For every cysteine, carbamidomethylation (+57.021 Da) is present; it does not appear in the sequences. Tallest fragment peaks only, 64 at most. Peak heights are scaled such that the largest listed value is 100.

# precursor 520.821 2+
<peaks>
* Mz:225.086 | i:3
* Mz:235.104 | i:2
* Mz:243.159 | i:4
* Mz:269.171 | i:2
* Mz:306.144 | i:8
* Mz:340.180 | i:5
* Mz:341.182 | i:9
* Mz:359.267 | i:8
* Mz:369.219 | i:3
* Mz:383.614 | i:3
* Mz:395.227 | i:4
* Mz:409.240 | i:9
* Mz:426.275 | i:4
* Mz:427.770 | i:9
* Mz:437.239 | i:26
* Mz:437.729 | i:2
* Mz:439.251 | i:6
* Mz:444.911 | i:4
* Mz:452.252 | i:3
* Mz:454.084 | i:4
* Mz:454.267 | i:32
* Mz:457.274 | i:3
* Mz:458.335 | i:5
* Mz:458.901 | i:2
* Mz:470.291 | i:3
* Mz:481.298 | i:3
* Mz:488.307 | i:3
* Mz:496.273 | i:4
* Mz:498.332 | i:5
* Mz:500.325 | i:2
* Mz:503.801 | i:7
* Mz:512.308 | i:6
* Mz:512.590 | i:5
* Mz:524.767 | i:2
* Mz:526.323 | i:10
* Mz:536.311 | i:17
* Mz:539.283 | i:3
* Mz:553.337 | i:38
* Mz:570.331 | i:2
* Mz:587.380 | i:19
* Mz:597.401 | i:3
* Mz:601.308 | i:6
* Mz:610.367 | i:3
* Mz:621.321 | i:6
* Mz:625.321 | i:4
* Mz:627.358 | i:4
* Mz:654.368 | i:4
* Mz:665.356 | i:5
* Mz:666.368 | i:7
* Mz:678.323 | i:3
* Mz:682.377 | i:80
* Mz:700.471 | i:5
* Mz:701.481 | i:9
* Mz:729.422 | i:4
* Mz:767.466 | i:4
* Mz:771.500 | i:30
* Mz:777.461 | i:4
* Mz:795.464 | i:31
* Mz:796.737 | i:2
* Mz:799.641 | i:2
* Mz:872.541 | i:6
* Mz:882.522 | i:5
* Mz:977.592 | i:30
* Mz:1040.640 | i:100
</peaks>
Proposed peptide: not identified

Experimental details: Sample species: Homo sapiens. The digest was prepared with trypsin. Which instrument? maXis.